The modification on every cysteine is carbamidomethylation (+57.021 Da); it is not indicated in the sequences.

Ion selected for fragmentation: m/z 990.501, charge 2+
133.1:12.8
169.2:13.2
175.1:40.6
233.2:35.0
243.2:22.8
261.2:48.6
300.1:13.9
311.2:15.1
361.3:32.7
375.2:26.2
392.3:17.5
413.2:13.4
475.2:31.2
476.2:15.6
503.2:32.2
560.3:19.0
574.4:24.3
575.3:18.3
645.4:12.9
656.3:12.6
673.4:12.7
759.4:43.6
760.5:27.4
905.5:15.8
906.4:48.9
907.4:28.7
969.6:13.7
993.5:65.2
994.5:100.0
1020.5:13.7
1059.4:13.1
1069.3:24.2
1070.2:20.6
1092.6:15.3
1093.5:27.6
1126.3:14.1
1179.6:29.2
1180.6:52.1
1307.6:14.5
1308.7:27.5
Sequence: M[Oxidation]LNQGLQSVSFGQVNSVR - 0.99
Modified residues: oxidation on M1 | Theoretical neutral mass: 1978.9895 Da | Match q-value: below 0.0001 | Observed mass: 1978.987 Da
Fragment annotation:
175.1: y1+
361.3: y3+
475.2: y4+
574.4: y5+
759.4: y7+
906.4: y8+
993.5: y9+
1092.6: y10+
1179.6: y11+
1307.6: y12+
261.2: b2+
375.2: b3+
503.2: b4+
560.3: b5+
673.4: b6+
243.2: b2-H2O+
656.3: b6-NH3+
233.2: a2+
645.4: a6+ or y12-H2O++
760.5: y7+ isotope
907.4: y8+ isotope

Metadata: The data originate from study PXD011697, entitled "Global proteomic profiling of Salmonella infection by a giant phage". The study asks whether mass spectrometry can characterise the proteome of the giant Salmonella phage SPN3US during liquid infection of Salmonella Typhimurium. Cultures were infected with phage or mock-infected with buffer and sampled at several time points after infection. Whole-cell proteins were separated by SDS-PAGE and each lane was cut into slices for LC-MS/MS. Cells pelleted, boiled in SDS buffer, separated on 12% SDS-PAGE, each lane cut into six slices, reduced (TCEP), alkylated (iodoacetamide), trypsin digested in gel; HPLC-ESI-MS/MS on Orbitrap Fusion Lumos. Experimental condition: organism: Salmonella enterica serovar Typhimurium; material: cells; medium: M9CA medium with glucose. Proteolysis: trypsin. The data come from Orbitrap Fusion Lumos. Fragments were measured at unit resolution, so match them within 0.5 m/z.